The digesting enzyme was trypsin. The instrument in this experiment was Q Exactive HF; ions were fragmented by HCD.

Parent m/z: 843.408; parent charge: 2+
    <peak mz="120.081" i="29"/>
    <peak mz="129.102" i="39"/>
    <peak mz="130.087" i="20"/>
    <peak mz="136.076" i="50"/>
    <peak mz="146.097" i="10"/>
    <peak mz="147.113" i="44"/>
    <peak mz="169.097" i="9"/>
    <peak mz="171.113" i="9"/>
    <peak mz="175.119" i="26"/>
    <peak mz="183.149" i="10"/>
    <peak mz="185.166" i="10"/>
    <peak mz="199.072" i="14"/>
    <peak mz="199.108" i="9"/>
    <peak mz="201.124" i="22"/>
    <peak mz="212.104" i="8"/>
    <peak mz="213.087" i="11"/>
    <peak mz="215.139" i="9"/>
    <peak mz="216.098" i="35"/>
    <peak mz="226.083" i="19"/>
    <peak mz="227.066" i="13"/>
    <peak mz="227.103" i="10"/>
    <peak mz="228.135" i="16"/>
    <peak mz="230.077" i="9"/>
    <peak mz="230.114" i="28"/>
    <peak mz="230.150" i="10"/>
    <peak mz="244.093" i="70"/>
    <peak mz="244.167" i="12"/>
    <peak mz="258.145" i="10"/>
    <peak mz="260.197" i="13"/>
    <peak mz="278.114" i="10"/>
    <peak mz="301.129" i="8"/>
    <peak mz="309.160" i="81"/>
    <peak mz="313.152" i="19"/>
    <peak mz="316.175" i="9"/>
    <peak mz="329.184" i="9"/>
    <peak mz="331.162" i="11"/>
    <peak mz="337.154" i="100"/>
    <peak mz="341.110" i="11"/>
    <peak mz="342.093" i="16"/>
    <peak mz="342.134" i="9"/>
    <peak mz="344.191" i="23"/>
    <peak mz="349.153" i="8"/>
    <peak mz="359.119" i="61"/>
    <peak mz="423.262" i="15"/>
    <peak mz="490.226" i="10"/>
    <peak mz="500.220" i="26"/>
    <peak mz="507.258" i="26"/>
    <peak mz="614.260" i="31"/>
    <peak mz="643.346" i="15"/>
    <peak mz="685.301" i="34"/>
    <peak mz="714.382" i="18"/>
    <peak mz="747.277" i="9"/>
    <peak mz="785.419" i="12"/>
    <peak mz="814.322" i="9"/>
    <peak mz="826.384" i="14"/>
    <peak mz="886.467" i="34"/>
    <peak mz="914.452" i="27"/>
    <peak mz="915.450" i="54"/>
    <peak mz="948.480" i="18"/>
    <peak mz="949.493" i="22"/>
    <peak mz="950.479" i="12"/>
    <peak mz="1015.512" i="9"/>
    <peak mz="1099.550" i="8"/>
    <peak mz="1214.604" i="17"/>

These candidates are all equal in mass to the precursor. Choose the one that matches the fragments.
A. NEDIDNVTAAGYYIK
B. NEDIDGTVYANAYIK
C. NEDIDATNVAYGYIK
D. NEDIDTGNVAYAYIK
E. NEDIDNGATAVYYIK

A fits best. Compare the matched b and y ions: 10 for A, 6 for B, 8 for C, 6 for D and 6 for E.

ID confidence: 99%
Fragment assignments: b2 = 244.093 | b3 = 359.119 | immonium Y = 136.076 | y1 = 147.113 | y1-H2O = 129.102 | a2 = 216.098 | y8 = 886.467 | y1-NH3 = 130.087 | b2-H2O = 226.083 | y6 = 714.382 | y11 = 1214.604 | b3-NH3 = 342.093 | y5 = 643.346 | y3 = 423.262 | b2-NH3 = 227.066 | y2 = 260.197 | y7 = 785.419 | b3-H2O = 341.110